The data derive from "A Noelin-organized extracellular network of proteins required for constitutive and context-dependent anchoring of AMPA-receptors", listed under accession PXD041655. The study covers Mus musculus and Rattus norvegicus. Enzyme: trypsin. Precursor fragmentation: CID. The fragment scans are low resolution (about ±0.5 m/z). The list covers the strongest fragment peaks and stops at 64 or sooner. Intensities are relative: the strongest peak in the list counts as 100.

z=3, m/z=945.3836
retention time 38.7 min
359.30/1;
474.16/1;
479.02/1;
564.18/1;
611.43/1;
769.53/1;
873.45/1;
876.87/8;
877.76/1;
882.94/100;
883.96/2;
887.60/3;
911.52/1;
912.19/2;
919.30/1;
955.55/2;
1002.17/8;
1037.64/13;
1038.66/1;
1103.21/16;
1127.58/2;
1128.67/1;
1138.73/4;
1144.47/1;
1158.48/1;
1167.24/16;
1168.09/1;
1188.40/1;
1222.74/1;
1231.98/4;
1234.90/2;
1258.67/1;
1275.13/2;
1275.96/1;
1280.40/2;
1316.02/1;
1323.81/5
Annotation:
| m/z | ion |
|---|---|
| 876.87 | y26-H2O+++ |
| 882.94 | b18++ or y26+++ |
| 887.60 | y17++ |
| 1002.17 | y19++ |
| 1037.64 | y20++ |
| 1103.21 | y21++ |
| 1127.58 | y11 |
| 1128.67 | y11 isotope |
| 1138.73 | y22++ |
| 1167.24 | y23++ |
| 1231.98 | y24++ |
| 1275.13 | y25++ |
| 1323.81 | y26++ |
Call: TSPSEGAMANDESAEVMGDGESAHDSPR (confident)
PTMs: none | Elemental formula: C110H172N34O50S2 | Matched intensity: 85% | Bonds covered: 10 of 27 | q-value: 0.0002 | Protein's organism: Mus musculus | Observed mass: 2833.129 Da | Residues the ladder does not order: T1-S2, N10-D11, E12-M17, G18-R28